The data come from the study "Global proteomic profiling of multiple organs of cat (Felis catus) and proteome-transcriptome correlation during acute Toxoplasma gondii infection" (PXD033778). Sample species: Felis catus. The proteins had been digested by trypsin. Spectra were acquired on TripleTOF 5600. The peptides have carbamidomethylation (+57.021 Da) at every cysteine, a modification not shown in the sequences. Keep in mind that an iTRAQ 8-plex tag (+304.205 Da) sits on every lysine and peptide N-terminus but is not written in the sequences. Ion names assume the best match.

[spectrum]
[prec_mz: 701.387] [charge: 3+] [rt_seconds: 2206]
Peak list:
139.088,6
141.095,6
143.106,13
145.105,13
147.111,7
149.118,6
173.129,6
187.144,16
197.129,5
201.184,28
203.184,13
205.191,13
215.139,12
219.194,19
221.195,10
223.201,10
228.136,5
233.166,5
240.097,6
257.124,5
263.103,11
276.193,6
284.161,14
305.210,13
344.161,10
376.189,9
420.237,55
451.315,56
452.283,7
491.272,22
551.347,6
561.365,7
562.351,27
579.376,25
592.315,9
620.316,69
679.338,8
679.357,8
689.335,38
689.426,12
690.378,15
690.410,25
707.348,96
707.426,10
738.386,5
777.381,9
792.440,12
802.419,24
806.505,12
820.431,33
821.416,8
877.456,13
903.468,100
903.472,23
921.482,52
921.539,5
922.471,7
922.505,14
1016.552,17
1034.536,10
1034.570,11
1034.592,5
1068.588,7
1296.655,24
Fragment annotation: 187.144: internal IT-CO, 197.129: internal IT-H2O, 215.139: internal IT, 257.124: internal QQ, 263.103: internal FD, 305.210: cleaved tag, 420.237: b1, 451.315: y1, 491.272: b2, 561.365: y2-H2O, 562.351: y2-NH3, 579.376: y2, 592.315: a3, 620.316: b3, 679.357: a4, 689.335: b4-H2O, 689.426: y3-H2O, 690.410: y3-NH3, 707.348: b4, 707.426: y3, 792.440: a5, 802.419: b5-H2O, 806.505: y4, 820.431: b5, 903.472: b6-H2O, 921.482: b6, 921.539: y5, 1016.552: b7-H2O, 1034.570: b7, 1068.588: y6, 1296.655: b9
Possible identities: {"DAESITLFDVQQK": 0.99}
Mods: only the fixed ones
Elemental formula: C79[13C]14H152N22[15N]2O30
Source protein: Coatomer subunit alpha (COPA, A0ABI7WVH3)
Observed mass: 2101.139 Da
Stretches of unproven order: none